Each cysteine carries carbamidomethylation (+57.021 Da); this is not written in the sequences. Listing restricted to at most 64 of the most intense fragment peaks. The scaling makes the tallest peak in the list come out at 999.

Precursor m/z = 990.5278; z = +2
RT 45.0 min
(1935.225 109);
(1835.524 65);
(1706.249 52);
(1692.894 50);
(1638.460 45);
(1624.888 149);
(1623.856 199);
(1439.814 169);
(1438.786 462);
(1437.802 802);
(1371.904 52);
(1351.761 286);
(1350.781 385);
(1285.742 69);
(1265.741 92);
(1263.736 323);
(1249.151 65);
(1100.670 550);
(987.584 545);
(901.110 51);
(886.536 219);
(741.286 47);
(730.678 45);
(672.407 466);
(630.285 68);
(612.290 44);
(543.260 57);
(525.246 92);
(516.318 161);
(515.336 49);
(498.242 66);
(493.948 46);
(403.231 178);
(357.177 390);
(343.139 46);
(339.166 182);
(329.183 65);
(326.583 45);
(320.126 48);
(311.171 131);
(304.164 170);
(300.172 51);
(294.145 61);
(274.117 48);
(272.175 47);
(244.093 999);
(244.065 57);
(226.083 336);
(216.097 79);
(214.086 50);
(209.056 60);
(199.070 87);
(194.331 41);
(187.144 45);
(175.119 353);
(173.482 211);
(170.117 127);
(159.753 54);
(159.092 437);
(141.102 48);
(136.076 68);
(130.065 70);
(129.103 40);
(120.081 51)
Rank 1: ENLWSSYLTK(hib)GVIVER (probable, 90%)
Mods: hydroxyisobutyrylation on K10
Formula: C90H142N22O28
Precursor mass error: +2.4 ppm
Intensity explained: 67%
Bond coverage: 13 of 15
Protein's organism: Mus musculus
Observed mass: 1979.041 Da
Labelled peaks: 136.076 imm. Y; 159.092 imm. W; 175.119 y1; 216.097 a2; 226.083 b2-H2O; 244.093 b2; 272.175 int(LW-CO); 300.172 int(LW); 304.164 y2; 329.183 a3; 339.166 b3-H2O; 357.177 b3; 403.231 y3; 516.318 y4; 525.246 b4-H2O; 543.260 b4; 630.285 b5; 672.407 y6; 886.536 y7; 987.584 y8; 1100.670 y9; 1263.736 y10; 1350.781 y11; 1437.802 y12

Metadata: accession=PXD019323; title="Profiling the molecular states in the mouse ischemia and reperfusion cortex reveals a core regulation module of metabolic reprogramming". Sample from Mus musculus. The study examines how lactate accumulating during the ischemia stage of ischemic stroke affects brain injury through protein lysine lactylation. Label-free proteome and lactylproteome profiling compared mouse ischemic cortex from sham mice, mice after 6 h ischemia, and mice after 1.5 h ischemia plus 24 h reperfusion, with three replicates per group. Brain tissue lysed in 8 M urea, reduced, alkylated, trypsin digested; lactylpeptides enriched with pan anti-lactyllysine antibody beads; nanoLC (EASY-nLC 1000, 15 cm C18) on Q Exactive Plus, DDA top 12. Proteolysis: trypsin. Fragmentation was carried out by HCD, with Q Exactive Plus as the instrument.